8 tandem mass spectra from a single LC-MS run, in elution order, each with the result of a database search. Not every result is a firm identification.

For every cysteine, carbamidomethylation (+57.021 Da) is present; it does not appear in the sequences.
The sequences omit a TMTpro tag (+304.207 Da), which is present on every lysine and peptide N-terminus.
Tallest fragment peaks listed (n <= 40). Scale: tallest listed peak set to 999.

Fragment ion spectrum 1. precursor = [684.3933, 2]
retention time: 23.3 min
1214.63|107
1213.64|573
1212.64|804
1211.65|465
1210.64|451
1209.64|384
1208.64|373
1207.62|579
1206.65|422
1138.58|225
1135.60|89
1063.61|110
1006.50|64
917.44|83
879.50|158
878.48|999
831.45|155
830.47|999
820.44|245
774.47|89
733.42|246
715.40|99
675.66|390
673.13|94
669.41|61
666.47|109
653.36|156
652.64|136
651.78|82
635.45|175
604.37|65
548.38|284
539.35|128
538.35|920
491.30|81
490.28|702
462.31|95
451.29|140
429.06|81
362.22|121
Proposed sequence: GQPQN[+0.9840]SK, probability 98%
Formula: C46[13C]14H100N12[15N]4O19; Order not shown by the fragments: P3-Q4
Fragment annotation:
1214.63|107 none
1213.64|573 none
1212.64|804 none
1211.65|465 none
1210.64|451 none
1209.64|384 none
1208.64|373 none
1207.62|579 none
1206.65|422 none
1138.58|225 none
1135.60|89 none
1063.61|110 none
1006.50|64 y6
917.44|83 b6
879.50|158 y5 13C
878.48|999 y5
831.45|155 b5 13C
830.47|999 b5
820.44|245 none
774.47|89 none
733.42|246 none
715.40|99 b4
675.66|390 p-H2O²⁺
673.13|94 none
669.41|61 none
666.47|109 none
653.36|156 y3
652.64|136 none
651.78|82 none
635.45|175 y3-H2O
604.37|65 none
548.38|284 none
539.35|128 y2 13C
538.35|920 y2
491.30|81 b2 13C
490.28|702 b2
462.31|95 a2
451.29|140 y1
429.06|81 none
362.22|121 b1

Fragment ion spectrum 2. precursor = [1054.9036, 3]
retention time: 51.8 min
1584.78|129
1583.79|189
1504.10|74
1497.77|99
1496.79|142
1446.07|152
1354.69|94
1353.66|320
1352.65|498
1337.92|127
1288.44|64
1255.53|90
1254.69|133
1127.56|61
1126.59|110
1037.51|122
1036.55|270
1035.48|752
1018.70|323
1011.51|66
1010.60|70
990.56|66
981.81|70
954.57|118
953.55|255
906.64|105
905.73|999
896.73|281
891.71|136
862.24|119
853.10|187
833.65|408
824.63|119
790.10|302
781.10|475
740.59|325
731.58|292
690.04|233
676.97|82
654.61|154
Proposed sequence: KELQAEATVSGSPEAPGTNVVSEPR picked at isotope +1, probability 99%
Formula: C123[13C]14H227N33[15N]4O47; Order not shown by the fragments: K1-E6, P13-E14, A15-V20, S22-E23, P24-R25
Fragment annotation:
1584.78|129 y16 13C
1583.79|189 y16
1504.10|74 none
1497.77|99 y15 13C
1496.79|142 y15
1446.07|152 b23²⁺
1354.69|94 none
1353.66|320 y13 13C
1352.65|498 y13
1337.92|127 b21²⁺
1288.44|64 b20²⁺
1255.53|90 none
1254.69|133 none
1127.56|61 y11 13C
1126.59|110 y11
1037.51|122 none
1036.55|270 none
1035.48|752 none
1018.70|323 b14²⁺
1011.51|66 none
1010.60|70 none
990.56|66 none
981.81|70 none
954.57|118 none
953.55|255 none
906.64|105 none
905.73|999 b12²⁺
896.73|281 b12-H2O²⁺
891.71|136 none
862.24|119 b11²⁺
853.10|187 none
833.65|408 b10²⁺
824.63|119 none
790.10|302 b9²⁺
781.10|475 none
740.59|325 b8²⁺
731.58|292 none
690.04|233 b7²⁺
676.97|82 y13²⁺
654.61|154 b6²⁺

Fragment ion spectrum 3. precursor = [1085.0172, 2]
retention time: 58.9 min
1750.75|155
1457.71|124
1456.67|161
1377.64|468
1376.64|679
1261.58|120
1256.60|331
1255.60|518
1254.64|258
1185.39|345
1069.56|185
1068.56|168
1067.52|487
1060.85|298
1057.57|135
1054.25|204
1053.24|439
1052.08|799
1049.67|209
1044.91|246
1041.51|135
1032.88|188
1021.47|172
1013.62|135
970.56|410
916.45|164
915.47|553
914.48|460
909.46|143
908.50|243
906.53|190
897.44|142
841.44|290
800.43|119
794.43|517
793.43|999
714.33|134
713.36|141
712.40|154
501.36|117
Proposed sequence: NYMSNPSYN[+0.9840]YEIVNR, probability 99%
Formula: C89[13C]7H142N22[15N]2O31S; Order not shown by the fragments: Y2-M3, P6-Y8, Y10-E11, I12-R15
Fragment annotation:
1750.75|155 y14
1457.71|124 y12 13C
1456.67|161 y12
1377.64|468 b9 13C
1376.64|679 b9
1261.58|120 b8
1256.60|331 y10 13C
1255.60|518 y10
1254.64|258 none
1185.39|345 none
1069.56|185 none
1068.56|168 none
1067.52|487 none
1060.85|298 none
1057.57|135 none
1054.25|204 none
1053.24|439 none
1052.08|799 none
1049.67|209 none
1044.91|246 none
1041.51|135 none
1032.88|188 none
1021.47|172 none
1013.62|135 none
970.56|410 none
916.45|164 none
915.47|553 none
914.48|460 b5
909.46|143 y7 13C
908.50|243 y7
906.53|190 none
897.44|142 b5-NH3
841.44|290 none
800.43|119 b4
794.43|517 y6 13C
793.43|999 y6
714.33|134 none
713.36|141 b3
712.40|154 none
501.36|117 y4

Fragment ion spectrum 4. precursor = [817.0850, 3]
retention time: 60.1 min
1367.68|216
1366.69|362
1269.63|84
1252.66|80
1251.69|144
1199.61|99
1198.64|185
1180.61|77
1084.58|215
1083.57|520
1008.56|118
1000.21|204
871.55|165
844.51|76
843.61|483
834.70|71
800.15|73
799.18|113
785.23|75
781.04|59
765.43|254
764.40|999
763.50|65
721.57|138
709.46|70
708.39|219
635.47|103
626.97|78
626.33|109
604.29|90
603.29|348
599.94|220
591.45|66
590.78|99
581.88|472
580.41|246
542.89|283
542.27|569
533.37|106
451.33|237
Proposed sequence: TSDGVPFTAADPDYQEK, probability 99%
Formula: C96[13C]14H167N21[15N]4O37; Order not shown by the fragments: T1-V5, P6-F7, T8-A9, P12-D13
Fragment annotation:
1367.68|216 b11 13C
1366.69|362 b11
1269.63|84 y8
1252.66|80 b10 13C
1251.69|144 b10
1199.61|99 y7 13C
1198.64|185 y7
1180.61|77 none
1084.58|215 y6 13C
1083.57|520 y6
1008.56|118 b7
1000.21|204 b16²⁺
871.55|165 y4
844.51|76 none
843.61|483 y12²⁺
834.70|71 none
800.15|73 none
799.18|113 none
785.23|75 none
781.04|59 b13-H2O²⁺
765.43|254 b5 13C
764.40|999 b5
763.50|65 none
721.57|138 y10²⁺
709.46|70 y3 13C
708.39|219 y3
635.47|103 y8²⁺
626.97|78 none
626.33|109 b10²⁺ or y8-H2O²⁺
604.29|90 none
603.29|348 none
599.94|220 y7²⁺
591.45|66 none
590.78|99 b9²⁺
581.88|472 b9-H2O²⁺
580.41|246 y2
542.89|283 none
542.27|569 y6²⁺
533.37|106 none
451.33|237 y1

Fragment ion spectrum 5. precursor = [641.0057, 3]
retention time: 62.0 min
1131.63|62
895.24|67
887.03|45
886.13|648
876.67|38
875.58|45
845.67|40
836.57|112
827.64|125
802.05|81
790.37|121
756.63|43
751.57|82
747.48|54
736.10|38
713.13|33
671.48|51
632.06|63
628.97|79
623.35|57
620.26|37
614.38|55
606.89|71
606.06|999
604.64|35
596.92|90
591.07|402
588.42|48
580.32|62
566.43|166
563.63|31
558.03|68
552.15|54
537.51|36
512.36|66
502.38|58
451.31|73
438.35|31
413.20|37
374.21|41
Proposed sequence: VTELQQQPLCTSVN, probability 90%
Formula: C75[13C]7H138N20[15N]2O28S; Order not shown by the fragments: V1-L4, P8-L9
Fragment annotation:
1131.63|62 b7
895.24|67 b13²⁺
887.03|45 none
886.13|648 b13-H2O²⁺
876.67|38 none
875.58|45 b5
845.67|40 b12²⁺
836.57|112 b12-H2O²⁺
827.64|125 none
802.05|81 b11²⁺
790.37|121 y7
756.63|43 none
751.57|82 b10²⁺
747.48|54 b4
736.10|38 none
713.13|33 none
671.48|51 b9²⁺
632.06|63 none
628.97|79 none
623.35|57 none
620.26|37 none
614.38|55 none
606.89|71 none
606.06|999 b8-H2O²⁺
604.64|35 none
596.92|90 none
591.07|402 none
588.42|48 none
580.32|62 y5
566.43|166 b7²⁺
563.63|31 none
558.03|68 none
552.15|54 none
537.51|36 none
512.36|66 none
502.38|58 none
451.31|73 none
438.35|31 none
413.20|37 none
374.21|41 none

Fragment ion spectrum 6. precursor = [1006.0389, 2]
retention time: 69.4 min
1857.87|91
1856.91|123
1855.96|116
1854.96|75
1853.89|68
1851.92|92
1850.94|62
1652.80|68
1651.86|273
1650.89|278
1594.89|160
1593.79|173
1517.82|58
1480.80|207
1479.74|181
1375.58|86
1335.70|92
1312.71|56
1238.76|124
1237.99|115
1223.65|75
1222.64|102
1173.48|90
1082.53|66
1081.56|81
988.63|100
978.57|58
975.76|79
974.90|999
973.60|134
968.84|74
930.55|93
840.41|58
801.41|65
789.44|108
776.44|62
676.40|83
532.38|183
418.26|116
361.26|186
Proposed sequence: LNPATEYEISLN[+0.9840]SVR, probability 99%
Formula: C82[13C]7H144N20[15N]2O30; Order not shown by the fragments: P3-T5, Y7-E8, S10-N12, S13-R15
Fragment annotation:
1857.87|91 none
1856.91|123 none
1855.96|116 none
1854.96|75 none
1853.89|68 none
1851.92|92 none
1850.94|62 none
1652.80|68 none
1651.86|273 b12 13C
1650.89|278 b12
1594.89|160 y14 13C
1593.79|173 y14
1517.82|58 b11-H2O
1480.80|207 y13 13C
1479.74|181 y13
1375.58|86 none
1335.70|92 b9
1312.71|56 none
1238.76|124 none
1237.99|115 none
1223.65|75 b8 13C
1222.64|102 b8
1173.48|90 none
1082.53|66 y9 13C
1081.56|81 y9
988.63|100 none
978.57|58 none
975.76|79 none
974.90|999 none
973.60|134 none
968.84|74 none
930.55|93 b6
840.41|58 none
801.41|65 b5
789.44|108 y7
776.44|62 none
676.40|83 y6
532.38|183 b2
418.26|116 b1
361.26|186 y3

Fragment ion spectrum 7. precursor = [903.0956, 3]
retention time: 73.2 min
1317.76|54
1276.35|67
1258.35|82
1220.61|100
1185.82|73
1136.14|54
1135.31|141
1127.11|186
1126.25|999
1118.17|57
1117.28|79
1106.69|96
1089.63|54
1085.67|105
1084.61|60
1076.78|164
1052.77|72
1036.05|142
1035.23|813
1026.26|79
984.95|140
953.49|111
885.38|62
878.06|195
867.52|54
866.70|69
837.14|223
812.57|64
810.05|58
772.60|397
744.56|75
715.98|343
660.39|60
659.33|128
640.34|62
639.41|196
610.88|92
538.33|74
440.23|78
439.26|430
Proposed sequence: LIEAEDNMN[+0.9840]CQMSNITVTYR, probability 65%; LIEAEDNMNCQ[+0.9840]MSNITVTYR, probability 20%
Fragment annotation for the first candidate:
1317.76|54 b9-H2O
1276.35|67 none
1258.35|82 b19-H2O²⁺
1220.61|100 b8
1185.82|73 b18²⁺
1136.14|54 none
1135.31|141 b17²⁺
1127.11|186 none
1126.25|999 b17-H2O²⁺
1118.17|57 none
1117.28|79 none
1106.69|96 none
1089.63|54 b7
1085.67|105 b16²⁺
1084.61|60 y9
1076.78|164 b16-H2O²⁺
1052.77|72 none
1036.05|142 none
1035.23|813 b15²⁺
1026.26|79 none
984.95|140 none
953.49|111 y8
885.38|62 none
878.06|195 b12²⁺
867.52|54 none
866.70|69 none
837.14|223 none
812.57|64 b11²⁺
810.05|58 y13²⁺
772.60|397 none
744.56|75 y12²⁺
715.98|343 none
660.39|60 none
659.33|128 none
640.34|62 y5 13C
639.41|196 y5
610.88|92 b8²⁺
538.33|74 y4
440.23|78 y3 13C
439.26|430 y3

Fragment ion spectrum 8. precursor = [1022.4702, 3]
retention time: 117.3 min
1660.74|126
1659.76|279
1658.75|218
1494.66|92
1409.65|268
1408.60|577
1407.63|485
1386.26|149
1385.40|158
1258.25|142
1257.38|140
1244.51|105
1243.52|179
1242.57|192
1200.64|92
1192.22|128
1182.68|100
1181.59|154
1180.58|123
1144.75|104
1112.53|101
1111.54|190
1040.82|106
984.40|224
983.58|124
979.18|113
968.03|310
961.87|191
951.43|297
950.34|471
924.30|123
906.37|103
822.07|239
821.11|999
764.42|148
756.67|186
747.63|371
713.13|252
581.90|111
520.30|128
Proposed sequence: TNPFGETEDESFPEAEDSLLQQMF, probability 90%
Formula: C128[13C]7H198N28[15N]2O49S; Order not shown by the fragments: T1-N2, P3-F4, G5-E6, T7-E8, D9-F12, P13-E14, A15-L19, M23-F24
Fragment annotation:
1660.74|126 none
1659.76|279 b12 13C
1658.75|218 b12
1494.66|92 b11-NH3
1409.65|268 none
1408.60|577 none
1407.63|485 y12
1386.26|149 none
1385.40|158 b22²⁺
1258.25|142 none
1257.38|140 b20²⁺
1244.51|105 none
1243.52|179 none
1242.57|192 none
1200.64|92 b19²⁺
1192.22|128 none
1182.68|100 y10 13C
1181.59|154 y10
1180.58|123 b8
1144.75|104 none
1112.53|101 none
1111.54|190 none
1040.82|106 none
984.40|224 none
983.58|124 none
979.18|113 none
968.03|310 none
961.87|191 none
951.43|297 b6 13C
950.34|471 b6
924.30|123 none
906.37|103 none
822.07|239 none
821.11|999 b12-H2O²⁺
764.42|148 b4
756.67|186 none
747.63|371 none
713.13|252 none
581.90|111 none
520.30|128 b2

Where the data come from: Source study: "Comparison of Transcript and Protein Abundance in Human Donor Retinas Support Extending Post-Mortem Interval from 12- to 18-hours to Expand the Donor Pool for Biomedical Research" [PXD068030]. The specimen is from Homo sapiens. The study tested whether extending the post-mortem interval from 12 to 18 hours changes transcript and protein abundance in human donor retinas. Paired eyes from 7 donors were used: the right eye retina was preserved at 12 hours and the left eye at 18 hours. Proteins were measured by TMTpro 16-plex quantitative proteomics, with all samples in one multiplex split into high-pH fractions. Sample details: material: retina (macular punch inferior to fovea); mixed in multiplex: post-mortem interval 12 h and 18 h, 7 donors; fraction: high pH fraction 21% acetonitrile. The proteins underwent trypsin digestion. Fragment spectra were generated by CID and measured on Orbitrap Eclipse. Fragments were measured at unit resolution, so match them within 0.5 m/z.